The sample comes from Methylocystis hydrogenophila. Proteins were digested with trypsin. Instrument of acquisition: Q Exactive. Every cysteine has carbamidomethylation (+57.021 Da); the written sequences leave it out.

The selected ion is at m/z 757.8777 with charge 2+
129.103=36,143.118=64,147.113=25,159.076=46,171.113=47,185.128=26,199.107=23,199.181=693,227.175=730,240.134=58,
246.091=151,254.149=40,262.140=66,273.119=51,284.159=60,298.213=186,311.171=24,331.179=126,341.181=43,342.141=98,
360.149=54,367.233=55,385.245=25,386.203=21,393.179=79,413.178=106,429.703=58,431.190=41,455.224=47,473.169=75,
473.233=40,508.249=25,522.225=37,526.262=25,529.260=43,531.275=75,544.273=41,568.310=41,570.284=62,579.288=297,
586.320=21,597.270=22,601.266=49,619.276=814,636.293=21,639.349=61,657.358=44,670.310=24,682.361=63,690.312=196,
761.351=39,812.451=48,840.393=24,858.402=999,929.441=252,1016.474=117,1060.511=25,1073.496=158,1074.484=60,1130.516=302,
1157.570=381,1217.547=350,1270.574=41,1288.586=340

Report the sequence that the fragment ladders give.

From precursor m/z 757.8777 and charge 2+, the neutral mass comes to 1513.741 Da.

The y series goes from the C-terminus, and its starting value is water plus a proton (19.018):
y1 147.113: +128.095 = K
y2 262.140: +115.027 = D
y3 393.179: +131.039 = M
y4 522.225: +129.046 = E
y5 619.276: +97.051 = P
y6 690.312: +71.036 = A
y7 761.351: +71.039 = A
y8 858.402: +97.051 = P
y9 929.441: +71.039 = A
y10 1016.474: +87.033 = S
y11 1073.496: +57.022 = G
y12 1130.516: +57.020 = G
y13 1217.547: +87.031 = S
y14 1288.586: +71.039 = A
Last y ion to MH+: 226.16 = perhaps L/I + L/I

b ions in order from the N-terminus, measured from a proton (1.007):
b2 227.175: +226.168 = perhaps L/I + L/I
b3 298.213: +71.038 = A
b4 385.245: +87.032 = S
b(n) 586.320: +201.075 = a gap (could be N + S, in either order)
b(n) 657.358: +71.038 = A

Sequence with mass gaps: <226.168>ASGGSAPAAPEMDK.

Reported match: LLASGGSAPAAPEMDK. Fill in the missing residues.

Gap 226.168 -> LL (226.168)
Its calculated mass is 1513.745 Da, and the precursor gives 1513.741.

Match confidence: 99%
What each peak is: 858.402 -> y8 | 619.276 -> y5 | 227.175 -> b2 | 199.181 -> a2 | 1217.547 -> y13 | 1288.586 -> y14 | 1130.516 -> y12 | 929.441 -> y9 | 690.312 -> y6 | 298.213 -> b3 | 1073.496 -> y11 | 1016.474 -> y10 | 393.179 -> y3 | 473.169 -> internal PEMD | 262.140 -> y2 | 639.349 -> b8-H2O | 240.134 -> internal APA | 429.703 -> y8^2 | 367.233 -> b4-H2O | 273.119 -> internal ASGG | 601.266 -> y5-H2O | 159.076 -> internal AS | 657.358 -> b8 | 568.310 -> b7-H2O | 1270.574 -> y14-H2O | 761.351 -> y7 | 522.225 -> y4 | 129.103 -> y1-H2O | 185.128 -> internal LA | 385.245 -> b4 | 147.113 -> y1 | 311.171 -> internal APAA | 840.393 -> y8-H2O | 597.270 -> internal PAAPEM | 586.320 -> b7